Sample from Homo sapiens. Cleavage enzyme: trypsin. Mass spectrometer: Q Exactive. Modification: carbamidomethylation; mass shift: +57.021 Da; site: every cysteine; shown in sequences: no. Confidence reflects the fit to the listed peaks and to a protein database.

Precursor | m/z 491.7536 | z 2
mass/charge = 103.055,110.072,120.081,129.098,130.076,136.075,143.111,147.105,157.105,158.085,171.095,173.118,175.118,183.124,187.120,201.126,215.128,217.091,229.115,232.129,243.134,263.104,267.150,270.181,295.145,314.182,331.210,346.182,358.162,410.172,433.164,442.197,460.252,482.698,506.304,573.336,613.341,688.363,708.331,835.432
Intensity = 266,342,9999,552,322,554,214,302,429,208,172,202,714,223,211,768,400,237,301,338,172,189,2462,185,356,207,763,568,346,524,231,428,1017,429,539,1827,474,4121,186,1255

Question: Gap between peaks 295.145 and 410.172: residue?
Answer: For a gap of 115.027, the match is aspartate (D), with residue mass 115.027.

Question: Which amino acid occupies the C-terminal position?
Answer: The residue is arginine (R).

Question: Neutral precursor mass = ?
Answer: With 1.00728 as the proton mass, (m/z − 1.00728) × 2 = 981.493 Da.

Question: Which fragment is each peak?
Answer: 175.118 y1 +R, 331.210 y3 +VG, 460.252 y4 +E, 573.336 y5 +I, 688.363 y6 +D, 835.432 y7 +F, 295.145 b2 +FF, 410.172 b3 +D, 314.182 y3-NH3, 267.150 a2, 243.134 internal-IE, 263.104 internal-FD, 358.162 internal-DIE, 120.081 imm(F)

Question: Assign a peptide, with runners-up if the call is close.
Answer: FFDIEVGR
Conf.: 99%

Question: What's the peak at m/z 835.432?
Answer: mz=835.432; ion=y7; description=the last 7 residues (FDIEVGR), charge 1+

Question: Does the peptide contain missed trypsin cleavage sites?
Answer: None.

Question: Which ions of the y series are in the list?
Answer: y1, y3, y4, y5, y6 and y7.